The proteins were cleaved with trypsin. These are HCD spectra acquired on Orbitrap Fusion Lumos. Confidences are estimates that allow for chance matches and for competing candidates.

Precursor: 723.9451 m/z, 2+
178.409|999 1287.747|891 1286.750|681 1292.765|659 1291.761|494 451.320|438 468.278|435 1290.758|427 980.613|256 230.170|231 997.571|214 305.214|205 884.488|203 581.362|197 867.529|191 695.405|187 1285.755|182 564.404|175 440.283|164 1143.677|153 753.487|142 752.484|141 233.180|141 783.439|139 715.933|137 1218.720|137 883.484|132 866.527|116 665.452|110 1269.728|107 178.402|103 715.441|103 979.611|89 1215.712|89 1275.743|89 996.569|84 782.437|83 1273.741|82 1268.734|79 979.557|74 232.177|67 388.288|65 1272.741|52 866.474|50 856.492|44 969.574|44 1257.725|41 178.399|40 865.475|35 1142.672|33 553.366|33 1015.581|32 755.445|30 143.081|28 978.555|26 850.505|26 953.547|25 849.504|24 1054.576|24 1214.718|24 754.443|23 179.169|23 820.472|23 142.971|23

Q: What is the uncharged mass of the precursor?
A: Using (m/z − 1.00728) × 2, the mass is 1445.876 Da.

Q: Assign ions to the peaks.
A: 451.320 (y1 +K[TMTpro]) | 564.404 (y2 +L) | 665.452 (y3 +T) | 752.484 (y4 +S) | 866.527 (y5 +N) | 979.611 (y6 +L) | 468.278 (b1 +[TMTpro]-Y) | 581.362 (b2 +L) | 695.405 (b3 +N) | 782.437 (b4 +S) | 883.484 (b5 +T) | 996.569 (b6 +L) | 849.504 (y5-NH3) | 865.475 (b5-H2O) | 978.555 (b6-H2O) | 440.283 (a1) | 553.366 (a2) | 754.443 (a4) | 305.214 (intact tag) | 850.505 (y5-NH3 M+1)

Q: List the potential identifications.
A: [TMTpro]-YLNSTLK[TMTpro] (0.99)

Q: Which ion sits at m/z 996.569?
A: The peak at m/z 996.569 belongs to b6, i.e. the first 6 residues (YLNSTL), charge 1+.

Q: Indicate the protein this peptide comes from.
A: Activating signal cointegrator 1 complex subunit 3 (ASCC3, Q8N3C0), residues 230 to 236.